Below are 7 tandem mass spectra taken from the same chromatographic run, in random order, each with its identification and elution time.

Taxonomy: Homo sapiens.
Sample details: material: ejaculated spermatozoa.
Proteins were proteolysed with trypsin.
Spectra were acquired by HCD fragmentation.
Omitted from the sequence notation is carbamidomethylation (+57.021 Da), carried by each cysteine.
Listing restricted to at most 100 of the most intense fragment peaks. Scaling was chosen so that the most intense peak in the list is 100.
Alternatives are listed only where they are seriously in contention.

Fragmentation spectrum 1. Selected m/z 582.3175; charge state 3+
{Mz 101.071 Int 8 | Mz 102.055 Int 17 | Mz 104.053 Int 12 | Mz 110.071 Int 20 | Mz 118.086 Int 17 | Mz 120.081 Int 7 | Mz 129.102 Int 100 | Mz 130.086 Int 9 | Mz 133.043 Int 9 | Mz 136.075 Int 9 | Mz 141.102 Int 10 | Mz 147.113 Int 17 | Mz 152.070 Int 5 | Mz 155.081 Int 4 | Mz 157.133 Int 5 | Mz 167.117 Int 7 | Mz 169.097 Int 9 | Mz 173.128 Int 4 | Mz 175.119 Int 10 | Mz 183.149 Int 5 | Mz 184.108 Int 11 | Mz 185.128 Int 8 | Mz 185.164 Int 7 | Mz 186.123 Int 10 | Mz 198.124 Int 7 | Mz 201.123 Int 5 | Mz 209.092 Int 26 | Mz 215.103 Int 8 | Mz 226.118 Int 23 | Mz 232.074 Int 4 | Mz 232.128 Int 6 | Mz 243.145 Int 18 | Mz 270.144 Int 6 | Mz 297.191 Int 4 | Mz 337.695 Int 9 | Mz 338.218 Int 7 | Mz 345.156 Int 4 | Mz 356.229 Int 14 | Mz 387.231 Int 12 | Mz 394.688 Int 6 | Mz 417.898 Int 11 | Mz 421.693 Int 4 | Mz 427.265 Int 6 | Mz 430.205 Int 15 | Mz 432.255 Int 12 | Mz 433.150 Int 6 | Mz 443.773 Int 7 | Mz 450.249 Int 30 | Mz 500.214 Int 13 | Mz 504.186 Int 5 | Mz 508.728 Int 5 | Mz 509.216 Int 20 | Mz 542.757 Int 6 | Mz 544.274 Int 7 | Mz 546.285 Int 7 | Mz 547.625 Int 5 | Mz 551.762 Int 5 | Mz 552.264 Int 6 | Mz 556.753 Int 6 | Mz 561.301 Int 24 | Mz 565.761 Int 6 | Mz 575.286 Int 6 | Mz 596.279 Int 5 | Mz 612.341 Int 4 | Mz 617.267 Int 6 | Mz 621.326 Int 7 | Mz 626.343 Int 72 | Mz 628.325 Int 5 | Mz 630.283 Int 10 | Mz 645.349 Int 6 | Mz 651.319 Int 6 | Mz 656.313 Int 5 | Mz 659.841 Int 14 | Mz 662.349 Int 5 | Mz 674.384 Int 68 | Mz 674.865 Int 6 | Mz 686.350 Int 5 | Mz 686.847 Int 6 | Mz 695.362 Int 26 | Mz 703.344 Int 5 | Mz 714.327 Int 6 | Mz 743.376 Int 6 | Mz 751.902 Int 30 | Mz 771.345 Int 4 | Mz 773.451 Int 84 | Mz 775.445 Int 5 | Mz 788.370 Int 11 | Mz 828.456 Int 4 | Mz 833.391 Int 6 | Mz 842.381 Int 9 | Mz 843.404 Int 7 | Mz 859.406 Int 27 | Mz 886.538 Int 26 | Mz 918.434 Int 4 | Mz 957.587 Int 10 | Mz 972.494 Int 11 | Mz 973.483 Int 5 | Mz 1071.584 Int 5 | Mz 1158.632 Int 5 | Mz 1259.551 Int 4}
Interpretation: NKLACSNALVLEREK - very strong, 99%
What each peak is: y1 at 147.11; y3 at 432.26; y4 at 561.30; y5 at 674.38; y5²⁺ at 337.70; y6 at 773.45; y6²⁺ at 387.23; y7 at 886.54; y7²⁺ at 443.77; y8 at 957.59; y10 at 1158.63; y11²⁺ at 659.84; y12²⁺ at 695.36; y13²⁺ at 751.90; b2 at 243.15; b3 at 356.23; b4 at 427.27; b7 at 788.37; b7²⁺ at 394.69; b8 at 859.41; b8²⁺ at 430.21; b9 at 972.49; y1-H2O at 129.10; y1-NH3 at 130.09; y4-NH3 at 544.27; y11-NH3²⁺ at 651.32; y12-H2O²⁺ at 686.35; y12-NH3²⁺ at 686.85; b2-NH3 at 226.12; b3-H2O at 338.22; b6-H2O at 656.31; b7-NH3 at 771.35; b8-NH3 at 842.38; b8-NH3²⁺ at 421.69; internal LA-CO at 157.13; internal LA at 185.13; internal AC at 232.07; internal LAC at 345.16; internal ACSN at 433.15; E immonium at 102.06; C(cam) immonium at 133.04
RT: 30.7 min

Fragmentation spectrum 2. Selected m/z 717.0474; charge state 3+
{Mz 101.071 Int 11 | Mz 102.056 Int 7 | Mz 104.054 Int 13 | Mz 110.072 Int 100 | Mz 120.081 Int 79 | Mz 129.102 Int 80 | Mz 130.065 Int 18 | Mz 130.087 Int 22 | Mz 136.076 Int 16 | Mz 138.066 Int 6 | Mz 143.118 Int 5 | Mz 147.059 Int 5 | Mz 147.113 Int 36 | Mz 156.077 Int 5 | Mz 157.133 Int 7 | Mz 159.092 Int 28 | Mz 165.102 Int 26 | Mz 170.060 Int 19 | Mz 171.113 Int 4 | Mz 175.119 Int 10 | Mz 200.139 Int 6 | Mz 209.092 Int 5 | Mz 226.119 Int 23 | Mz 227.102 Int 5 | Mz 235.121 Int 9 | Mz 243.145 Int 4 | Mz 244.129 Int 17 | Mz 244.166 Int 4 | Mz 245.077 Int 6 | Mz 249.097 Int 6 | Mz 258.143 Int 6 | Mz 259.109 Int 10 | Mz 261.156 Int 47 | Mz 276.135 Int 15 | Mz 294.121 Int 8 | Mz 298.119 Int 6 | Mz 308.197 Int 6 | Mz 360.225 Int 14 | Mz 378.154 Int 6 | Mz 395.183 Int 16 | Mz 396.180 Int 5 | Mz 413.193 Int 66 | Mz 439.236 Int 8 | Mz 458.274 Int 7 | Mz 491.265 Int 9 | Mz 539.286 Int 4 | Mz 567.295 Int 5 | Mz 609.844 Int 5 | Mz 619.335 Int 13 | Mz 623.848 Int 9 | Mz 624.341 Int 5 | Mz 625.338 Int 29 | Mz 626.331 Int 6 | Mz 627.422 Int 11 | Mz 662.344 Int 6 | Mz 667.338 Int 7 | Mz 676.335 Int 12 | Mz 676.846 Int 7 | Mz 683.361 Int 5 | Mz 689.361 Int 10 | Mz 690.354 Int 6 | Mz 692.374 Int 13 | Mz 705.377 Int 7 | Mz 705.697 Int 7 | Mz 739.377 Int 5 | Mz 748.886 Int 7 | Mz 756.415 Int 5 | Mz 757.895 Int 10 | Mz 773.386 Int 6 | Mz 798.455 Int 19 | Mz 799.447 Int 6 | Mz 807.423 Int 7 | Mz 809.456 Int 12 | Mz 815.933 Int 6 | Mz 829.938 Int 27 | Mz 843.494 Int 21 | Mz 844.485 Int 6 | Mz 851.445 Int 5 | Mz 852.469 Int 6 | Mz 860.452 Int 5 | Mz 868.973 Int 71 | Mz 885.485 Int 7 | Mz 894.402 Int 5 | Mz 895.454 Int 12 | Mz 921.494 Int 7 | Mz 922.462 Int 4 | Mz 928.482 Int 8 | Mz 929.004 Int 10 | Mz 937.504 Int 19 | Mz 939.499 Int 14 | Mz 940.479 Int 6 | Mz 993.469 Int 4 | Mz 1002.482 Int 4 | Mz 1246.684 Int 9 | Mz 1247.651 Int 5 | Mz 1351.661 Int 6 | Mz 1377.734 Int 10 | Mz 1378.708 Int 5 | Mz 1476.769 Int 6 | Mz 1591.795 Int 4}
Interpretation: FQHPEENRLLSPPIMVNK - very strong, 99%
What each peak is: y1 at 147.11; y2 at 261.16; y3 at 360.23; y4 at 491.27; y7 at 798.46; y8 at 885.49; y15²⁺ at 868.97; y16²⁺ at 937.50; y16³⁺ at 625.34; b2 at 276.14; b3 at 413.19; b11²⁺ at 676.34; b14²⁺ at 829.94; b15²⁺ at 895.45; y1-H2O at 129.10; y1-NH3 at 130.09; y2-H2O at 243.15; y2-NH3 at 244.13; y15-NH3²⁺ at 860.45; b2-NH3 at 259.11; b3-H2O at 395.18; b11-H2O²⁺ at 667.34; internal PE-H2O at 209.09; internal PE at 227.10; internal HP at 235.12; internal PPI at 308.20; internal PPIM at 439.24; internal PEENRL at 739.38; Q immonium at 101.07; E immonium at 102.06; M immonium at 104.05; H immonium at 110.07; F immonium at 120.08
RT: 55.3 min

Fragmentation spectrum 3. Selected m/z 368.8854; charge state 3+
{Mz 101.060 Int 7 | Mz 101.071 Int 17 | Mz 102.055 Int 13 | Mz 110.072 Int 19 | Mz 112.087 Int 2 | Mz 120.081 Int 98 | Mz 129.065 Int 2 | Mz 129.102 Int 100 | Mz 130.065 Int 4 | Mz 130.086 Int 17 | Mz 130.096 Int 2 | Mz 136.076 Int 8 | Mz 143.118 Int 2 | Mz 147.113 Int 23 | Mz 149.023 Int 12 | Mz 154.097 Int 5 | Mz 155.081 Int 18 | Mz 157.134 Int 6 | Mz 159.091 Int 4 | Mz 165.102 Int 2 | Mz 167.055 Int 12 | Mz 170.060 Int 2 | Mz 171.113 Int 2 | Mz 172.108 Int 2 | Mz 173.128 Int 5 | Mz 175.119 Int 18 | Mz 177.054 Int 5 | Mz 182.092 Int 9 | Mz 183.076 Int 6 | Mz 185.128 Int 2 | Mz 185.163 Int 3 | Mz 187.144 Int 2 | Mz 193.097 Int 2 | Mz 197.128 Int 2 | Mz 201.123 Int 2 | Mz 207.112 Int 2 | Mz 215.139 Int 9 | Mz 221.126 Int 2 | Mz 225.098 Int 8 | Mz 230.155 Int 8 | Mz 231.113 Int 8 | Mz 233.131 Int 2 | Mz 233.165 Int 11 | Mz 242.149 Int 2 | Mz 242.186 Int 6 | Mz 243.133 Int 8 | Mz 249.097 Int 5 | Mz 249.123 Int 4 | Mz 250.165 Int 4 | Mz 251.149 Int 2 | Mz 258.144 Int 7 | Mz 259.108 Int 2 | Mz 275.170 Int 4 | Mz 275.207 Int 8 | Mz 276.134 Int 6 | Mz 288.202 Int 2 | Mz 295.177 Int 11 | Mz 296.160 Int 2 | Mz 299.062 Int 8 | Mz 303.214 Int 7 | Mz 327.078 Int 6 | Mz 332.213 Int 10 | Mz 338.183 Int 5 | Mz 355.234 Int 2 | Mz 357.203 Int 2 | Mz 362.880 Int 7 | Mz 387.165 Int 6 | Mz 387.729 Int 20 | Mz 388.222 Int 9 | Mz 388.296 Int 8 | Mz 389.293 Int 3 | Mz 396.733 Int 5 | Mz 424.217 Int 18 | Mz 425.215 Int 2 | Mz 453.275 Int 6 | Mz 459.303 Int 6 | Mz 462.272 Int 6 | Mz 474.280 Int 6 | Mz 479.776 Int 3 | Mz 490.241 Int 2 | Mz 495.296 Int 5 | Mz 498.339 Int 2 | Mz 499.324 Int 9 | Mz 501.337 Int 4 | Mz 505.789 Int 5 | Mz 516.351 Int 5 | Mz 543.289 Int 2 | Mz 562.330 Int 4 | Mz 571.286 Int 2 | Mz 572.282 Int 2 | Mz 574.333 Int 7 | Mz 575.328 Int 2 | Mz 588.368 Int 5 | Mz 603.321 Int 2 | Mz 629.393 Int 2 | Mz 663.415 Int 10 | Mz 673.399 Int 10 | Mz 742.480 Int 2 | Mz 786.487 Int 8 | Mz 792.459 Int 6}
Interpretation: QALEFQLKK - very strong, 99%
What each peak is: y1 at 147.11; y2 at 275.21; y3 at 388.30; y4 at 516.35; y5 at 663.42; y5²⁺ at 332.21; y6 at 792.46; y6²⁺ at 396.73; y7²⁺ at 453.28; b8²⁺ at 479.78; y1-H2O at 129.10; y1-NH3 at 130.09; y4-H2O at 498.34; y4-NH3 at 499.32; y4-NH3²⁺ at 250.17; y6-H2O²⁺ at 387.73; y6-NH3²⁺ at 388.22; b2-H2O at 182.09; b2-NH3 at 183.08; b3-H2O at 295.18; b3-NH3 at 296.16; b4-H2O at 424.22; b5-H2O at 571.29; a1 at 101.07; a2 at 172.11; p-H2O³⁺ at 362.88; E immonium at 102.06; F immonium at 120.08
Another precursor seems to contribute: AKFLSHLVDGVKR/4 at m/z 368.22, with y1 at 175.12; y2 at 303.21; y4 at 459.30; y5 at 574.33; y6 at 673.40; y7 at 786.49
RT: 37.4 min

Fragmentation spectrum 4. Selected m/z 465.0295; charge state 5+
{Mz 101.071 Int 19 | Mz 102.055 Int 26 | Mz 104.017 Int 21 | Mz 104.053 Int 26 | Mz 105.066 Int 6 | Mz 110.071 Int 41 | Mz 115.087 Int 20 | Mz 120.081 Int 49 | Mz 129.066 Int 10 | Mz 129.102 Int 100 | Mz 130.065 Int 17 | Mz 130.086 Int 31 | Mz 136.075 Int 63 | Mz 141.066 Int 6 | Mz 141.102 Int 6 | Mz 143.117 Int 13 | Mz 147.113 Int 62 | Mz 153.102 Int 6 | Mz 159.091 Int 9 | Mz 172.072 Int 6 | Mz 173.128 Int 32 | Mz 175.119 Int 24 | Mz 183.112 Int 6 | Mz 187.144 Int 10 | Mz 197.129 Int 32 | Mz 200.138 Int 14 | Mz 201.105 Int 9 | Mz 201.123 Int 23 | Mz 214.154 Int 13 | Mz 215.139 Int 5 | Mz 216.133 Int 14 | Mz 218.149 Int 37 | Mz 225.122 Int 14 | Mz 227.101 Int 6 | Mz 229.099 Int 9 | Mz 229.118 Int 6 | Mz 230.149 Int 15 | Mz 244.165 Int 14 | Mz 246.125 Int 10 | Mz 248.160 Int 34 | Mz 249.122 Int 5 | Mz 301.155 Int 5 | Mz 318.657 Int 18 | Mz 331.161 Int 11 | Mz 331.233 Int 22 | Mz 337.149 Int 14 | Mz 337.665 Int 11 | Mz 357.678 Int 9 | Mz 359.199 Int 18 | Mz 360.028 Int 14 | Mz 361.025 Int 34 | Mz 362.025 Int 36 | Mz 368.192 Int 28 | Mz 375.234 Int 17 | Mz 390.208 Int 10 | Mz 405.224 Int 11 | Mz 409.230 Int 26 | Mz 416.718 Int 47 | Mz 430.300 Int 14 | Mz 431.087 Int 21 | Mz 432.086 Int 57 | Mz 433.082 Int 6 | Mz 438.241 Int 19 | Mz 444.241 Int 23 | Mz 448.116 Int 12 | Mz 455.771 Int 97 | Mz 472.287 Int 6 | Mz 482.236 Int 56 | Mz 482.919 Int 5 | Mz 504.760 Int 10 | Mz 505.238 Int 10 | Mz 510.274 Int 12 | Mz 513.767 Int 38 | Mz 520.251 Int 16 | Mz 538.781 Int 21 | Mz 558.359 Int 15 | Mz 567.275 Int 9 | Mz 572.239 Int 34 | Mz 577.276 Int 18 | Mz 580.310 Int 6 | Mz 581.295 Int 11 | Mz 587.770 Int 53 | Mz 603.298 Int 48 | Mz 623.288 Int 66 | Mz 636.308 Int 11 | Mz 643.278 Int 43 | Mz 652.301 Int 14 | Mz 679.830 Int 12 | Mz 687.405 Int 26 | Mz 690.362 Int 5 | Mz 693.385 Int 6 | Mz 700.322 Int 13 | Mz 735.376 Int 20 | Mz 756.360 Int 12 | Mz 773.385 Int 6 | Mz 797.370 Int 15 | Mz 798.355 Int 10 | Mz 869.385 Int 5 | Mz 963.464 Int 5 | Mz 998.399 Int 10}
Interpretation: SKDPAHVPMLAGNREDPEETK - very strong, 99%
What each peak is: y1 at 147.11; y2 at 248.16; y5 at 603.30; y10²⁺ at 587.77; y11²⁺ at 623.29; y12²⁺ at 679.83; b2 at 216.13; b3 at 331.16; b6 at 636.31; b6²⁺ at 318.66; b7 at 735.38; b7²⁺ at 368.19; b8²⁺ at 416.72; b9 at 963.46; b9²⁺ at 482.24; b10²⁺ at 538.78; y1-H2O at 129.10; y1-NH3 at 130.09; y2-H2O at 230.15; internal PAHV at 405.22; E immonium at 102.06; M immonium at 104.05; H immonium at 110.07
RT: 29.0 min

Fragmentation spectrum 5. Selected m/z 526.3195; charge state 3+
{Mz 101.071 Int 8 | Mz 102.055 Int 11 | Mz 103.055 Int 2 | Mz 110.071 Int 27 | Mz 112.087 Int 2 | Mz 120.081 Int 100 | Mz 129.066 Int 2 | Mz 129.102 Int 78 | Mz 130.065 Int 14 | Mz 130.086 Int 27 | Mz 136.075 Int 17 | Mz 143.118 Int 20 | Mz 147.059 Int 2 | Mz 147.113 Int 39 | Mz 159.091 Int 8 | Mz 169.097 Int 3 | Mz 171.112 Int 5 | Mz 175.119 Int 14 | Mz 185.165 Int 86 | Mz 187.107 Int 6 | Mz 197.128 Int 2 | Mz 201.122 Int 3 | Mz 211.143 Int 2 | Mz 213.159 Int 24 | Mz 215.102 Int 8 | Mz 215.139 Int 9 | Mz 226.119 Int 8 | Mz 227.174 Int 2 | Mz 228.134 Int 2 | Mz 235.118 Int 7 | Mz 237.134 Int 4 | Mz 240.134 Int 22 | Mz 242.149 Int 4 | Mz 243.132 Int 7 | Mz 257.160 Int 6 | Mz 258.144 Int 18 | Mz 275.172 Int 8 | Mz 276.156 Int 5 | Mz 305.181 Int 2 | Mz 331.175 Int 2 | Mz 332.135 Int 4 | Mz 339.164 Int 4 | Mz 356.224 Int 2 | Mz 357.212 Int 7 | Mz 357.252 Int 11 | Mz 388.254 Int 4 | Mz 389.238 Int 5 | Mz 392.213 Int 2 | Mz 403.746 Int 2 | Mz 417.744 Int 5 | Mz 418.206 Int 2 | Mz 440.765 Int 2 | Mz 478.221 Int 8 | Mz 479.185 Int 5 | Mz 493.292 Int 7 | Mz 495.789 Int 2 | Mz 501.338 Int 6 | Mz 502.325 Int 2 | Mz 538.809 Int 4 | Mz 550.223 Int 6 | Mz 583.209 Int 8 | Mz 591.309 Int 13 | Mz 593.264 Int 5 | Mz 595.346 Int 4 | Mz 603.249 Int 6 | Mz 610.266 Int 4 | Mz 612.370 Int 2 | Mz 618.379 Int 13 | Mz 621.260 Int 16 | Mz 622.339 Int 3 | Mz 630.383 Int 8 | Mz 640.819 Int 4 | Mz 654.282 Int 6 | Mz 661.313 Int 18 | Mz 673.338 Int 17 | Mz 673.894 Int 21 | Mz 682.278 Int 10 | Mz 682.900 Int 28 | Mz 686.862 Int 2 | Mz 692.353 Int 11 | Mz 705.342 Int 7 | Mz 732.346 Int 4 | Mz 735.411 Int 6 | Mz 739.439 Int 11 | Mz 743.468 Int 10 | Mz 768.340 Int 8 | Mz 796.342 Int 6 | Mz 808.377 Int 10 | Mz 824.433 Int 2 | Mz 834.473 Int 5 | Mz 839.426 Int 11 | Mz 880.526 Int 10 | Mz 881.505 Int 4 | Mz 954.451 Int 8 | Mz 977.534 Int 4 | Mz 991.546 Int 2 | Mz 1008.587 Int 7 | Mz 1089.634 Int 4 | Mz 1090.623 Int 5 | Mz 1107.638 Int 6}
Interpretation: VIEKVQHIQ[Deamidated]LLQK - very strong, 99%
What each peak is: y1 at 147.11; y2 at 275.17; y3 at 388.25; y4 at 501.34; y5 at 630.38; y6 at 743.47; y7 at 880.53; y7²⁺ at 440.77; y8 at 1008.59; y9 at 1107.64; y10²⁺ at 618.38; y11²⁺ at 682.90; y12²⁺ at 739.44; y12³⁺ at 493.29; b2 at 213.16; b7 at 834.47; b7²⁺ at 417.74; b9²⁺ at 538.81; b10²⁺ at 595.35; y1-H2O at 129.10; y1-NH3 at 130.09; y2-H2O at 257.16; y2-NH3 at 258.14; y8-NH3 at 991.55; y9-NH3 at 1090.62; y11-H2O²⁺ at 673.89; a2 at 185.17; internal EKV at 357.21; Q immonium at 101.07; E immonium at 102.06; H immonium at 110.07
RT: 41.4 min

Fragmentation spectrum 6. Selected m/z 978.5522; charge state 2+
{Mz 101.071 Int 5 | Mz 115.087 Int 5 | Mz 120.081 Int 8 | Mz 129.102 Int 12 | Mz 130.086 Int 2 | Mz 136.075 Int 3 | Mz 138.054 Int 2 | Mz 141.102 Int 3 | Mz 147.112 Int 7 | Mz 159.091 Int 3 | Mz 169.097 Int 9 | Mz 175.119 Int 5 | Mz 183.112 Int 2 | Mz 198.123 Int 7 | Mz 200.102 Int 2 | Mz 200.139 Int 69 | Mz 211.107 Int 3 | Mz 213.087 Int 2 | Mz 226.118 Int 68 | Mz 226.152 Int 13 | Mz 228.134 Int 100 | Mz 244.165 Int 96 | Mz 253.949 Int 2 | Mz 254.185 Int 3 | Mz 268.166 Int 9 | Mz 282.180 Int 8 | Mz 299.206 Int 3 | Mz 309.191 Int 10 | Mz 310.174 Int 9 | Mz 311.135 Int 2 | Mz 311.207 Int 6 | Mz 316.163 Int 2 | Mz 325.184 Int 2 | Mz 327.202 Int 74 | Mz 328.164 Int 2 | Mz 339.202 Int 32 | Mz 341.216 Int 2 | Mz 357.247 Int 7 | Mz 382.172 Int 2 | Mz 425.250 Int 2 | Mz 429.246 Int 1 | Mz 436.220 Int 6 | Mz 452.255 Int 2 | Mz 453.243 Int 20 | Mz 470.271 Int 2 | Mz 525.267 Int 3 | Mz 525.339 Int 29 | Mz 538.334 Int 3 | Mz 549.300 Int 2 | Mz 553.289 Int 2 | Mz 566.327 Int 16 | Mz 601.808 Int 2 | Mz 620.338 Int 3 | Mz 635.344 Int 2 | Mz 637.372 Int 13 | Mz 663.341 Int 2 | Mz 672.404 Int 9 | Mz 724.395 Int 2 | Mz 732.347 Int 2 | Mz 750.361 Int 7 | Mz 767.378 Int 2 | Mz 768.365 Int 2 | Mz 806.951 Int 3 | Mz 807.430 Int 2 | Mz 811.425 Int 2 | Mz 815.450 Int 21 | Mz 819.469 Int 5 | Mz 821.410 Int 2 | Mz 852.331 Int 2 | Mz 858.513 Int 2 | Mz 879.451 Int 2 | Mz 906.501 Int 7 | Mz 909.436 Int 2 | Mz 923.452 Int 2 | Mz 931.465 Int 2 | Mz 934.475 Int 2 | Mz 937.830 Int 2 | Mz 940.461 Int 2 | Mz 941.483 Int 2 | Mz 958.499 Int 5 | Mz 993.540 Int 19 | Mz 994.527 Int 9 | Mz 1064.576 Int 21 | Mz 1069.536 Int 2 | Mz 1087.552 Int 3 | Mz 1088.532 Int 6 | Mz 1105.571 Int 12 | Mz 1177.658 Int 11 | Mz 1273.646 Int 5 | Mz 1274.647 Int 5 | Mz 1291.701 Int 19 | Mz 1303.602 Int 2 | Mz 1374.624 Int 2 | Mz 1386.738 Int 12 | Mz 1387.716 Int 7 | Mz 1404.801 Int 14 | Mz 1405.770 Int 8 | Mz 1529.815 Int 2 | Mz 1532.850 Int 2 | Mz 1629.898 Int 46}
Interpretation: NLVPQINLASSFFPAIPK - very strong, 99%
What each peak is: y1 at 147.11; y2 at 244.17; y3 at 357.25; y5 at 525.34; y6 at 672.40; y7 at 819.47; y8 at 906.50; y9 at 993.54; y10 at 1064.58; y11 at 1177.66; y12 at 1291.70; y14 at 1532.85; y15 at 1629.90; y15²⁺ at 815.45; b2 at 228.13; b3 at 327.20; y1-H2O at 129.10; y1-NH3 at 130.09; b2-NH3 at 211.11; b3-H2O at 309.19; b3-NH3 at 310.17; a2 at 200.14; a3 at 299.21; internal PA-CO at 141.10; internal PA at 169.10; internal PQ-CO at 198.12; internal PQ at 226.12; internal PAI at 282.18; internal FPA at 316.16; internal VPQ at 325.18; internal PQI at 339.20; internal INL at 341.22; internal SFF at 382.17; internal FPAI at 429.25; internal PQIN at 453.24; internal PQINL at 566.33; Q immonium at 101.07; F immonium at 120.08
RT: 78.4 min

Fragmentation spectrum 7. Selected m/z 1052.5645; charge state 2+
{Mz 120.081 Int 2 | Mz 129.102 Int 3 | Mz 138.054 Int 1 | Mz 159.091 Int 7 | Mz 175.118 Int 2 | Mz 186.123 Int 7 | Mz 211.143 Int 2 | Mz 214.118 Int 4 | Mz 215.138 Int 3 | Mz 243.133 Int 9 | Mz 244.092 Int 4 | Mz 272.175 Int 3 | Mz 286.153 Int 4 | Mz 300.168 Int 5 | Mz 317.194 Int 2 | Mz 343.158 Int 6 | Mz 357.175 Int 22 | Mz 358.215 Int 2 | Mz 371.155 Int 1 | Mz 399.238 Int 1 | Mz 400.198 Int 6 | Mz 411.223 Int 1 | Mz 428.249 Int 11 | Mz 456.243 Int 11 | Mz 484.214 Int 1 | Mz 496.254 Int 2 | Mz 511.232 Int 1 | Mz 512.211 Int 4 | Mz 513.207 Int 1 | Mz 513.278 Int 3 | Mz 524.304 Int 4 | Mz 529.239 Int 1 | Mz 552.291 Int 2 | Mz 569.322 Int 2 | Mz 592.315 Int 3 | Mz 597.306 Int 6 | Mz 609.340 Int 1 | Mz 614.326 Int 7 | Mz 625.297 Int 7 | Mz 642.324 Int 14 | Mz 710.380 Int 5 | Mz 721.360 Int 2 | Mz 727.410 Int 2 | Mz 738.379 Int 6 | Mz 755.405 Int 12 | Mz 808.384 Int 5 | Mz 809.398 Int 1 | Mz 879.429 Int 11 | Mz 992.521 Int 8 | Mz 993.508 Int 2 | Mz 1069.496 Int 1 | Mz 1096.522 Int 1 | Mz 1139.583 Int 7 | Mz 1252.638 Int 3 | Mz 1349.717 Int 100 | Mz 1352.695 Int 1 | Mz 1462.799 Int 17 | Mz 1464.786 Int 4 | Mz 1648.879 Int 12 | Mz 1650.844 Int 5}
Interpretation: LENVWLPLFLASEQFAAR - very strong, 99%
What each peak is: y1 at 175.12; y3 at 317.19; y5 at 592.32; y6 at 721.36; y8 at 879.43; y9 at 992.52; y10 at 1139.58; y12 at 1349.72; y13 at 1462.80; y14 at 1648.88; b2 at 243.13; b3 at 357.18; b4 at 456.24; b5 at 642.32; b6 at 755.41; y3-NH3 at 300.17; b5-NH3 at 625.30; b6-NH3 at 738.38; a2 at 215.14; a4 at 428.25; a5 at 614.33; a6 at 727.41; internal NV-CO at 186.12; internal LP at 211.14; internal NV at 214.12; internal EN at 244.09; internal VW at 286.15; internal ENV at 343.16; internal VWL at 399.24; internal NVW at 400.20; internal NVWL at 513.28; internal ENVW at 529.24; F immonium at 120.08; W immonium at 159.09
RT: 84.7 min